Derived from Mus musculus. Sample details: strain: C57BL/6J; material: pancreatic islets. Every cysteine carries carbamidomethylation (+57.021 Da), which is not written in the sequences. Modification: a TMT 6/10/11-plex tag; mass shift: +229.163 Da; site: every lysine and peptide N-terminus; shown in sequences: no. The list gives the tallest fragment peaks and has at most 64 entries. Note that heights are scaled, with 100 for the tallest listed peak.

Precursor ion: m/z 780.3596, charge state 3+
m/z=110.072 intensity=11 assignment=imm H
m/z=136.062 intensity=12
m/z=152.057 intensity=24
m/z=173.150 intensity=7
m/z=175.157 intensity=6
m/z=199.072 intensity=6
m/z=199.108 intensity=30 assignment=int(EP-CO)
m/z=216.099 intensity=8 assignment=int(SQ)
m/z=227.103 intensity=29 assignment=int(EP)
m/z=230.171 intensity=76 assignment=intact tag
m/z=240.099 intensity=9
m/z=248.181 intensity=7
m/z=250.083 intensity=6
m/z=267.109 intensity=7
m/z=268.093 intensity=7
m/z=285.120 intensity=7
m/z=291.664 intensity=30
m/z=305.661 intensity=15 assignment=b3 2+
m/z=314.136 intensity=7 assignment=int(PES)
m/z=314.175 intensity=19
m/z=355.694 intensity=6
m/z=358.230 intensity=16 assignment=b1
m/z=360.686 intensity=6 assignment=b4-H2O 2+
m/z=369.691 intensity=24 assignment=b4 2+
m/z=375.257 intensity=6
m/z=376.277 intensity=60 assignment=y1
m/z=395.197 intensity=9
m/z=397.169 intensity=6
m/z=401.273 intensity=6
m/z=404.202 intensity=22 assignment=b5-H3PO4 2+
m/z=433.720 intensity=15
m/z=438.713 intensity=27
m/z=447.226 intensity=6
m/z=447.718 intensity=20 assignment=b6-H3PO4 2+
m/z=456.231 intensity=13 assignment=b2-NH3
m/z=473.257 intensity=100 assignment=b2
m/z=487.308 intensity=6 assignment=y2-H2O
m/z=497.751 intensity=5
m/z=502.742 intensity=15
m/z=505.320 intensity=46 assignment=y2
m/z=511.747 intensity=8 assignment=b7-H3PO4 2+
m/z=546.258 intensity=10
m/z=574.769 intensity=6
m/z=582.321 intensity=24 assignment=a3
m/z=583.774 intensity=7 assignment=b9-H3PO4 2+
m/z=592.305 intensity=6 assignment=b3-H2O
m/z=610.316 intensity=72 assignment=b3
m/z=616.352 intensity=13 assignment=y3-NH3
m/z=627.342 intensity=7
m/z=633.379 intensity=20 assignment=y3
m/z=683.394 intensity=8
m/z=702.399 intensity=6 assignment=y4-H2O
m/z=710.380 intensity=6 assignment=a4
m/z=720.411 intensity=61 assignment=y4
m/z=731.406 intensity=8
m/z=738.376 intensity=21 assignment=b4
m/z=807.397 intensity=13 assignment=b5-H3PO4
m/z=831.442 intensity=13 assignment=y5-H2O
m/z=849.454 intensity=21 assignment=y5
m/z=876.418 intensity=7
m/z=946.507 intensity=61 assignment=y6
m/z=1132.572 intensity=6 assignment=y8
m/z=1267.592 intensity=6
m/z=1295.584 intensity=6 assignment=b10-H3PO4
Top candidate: QDHQS(+79.97)SQSGEPESQEK
Confidence: fairly confident
Alternatives: QDHQSS(+79.97)QSGEPESQEK - doubtful
Modified residues: phosphorylation on S5
Monoisotopic mass: 2338.0480 Da
Error: +3.8 ppm
Intensity explained: 74%
Neutral mass: 2338.057 Da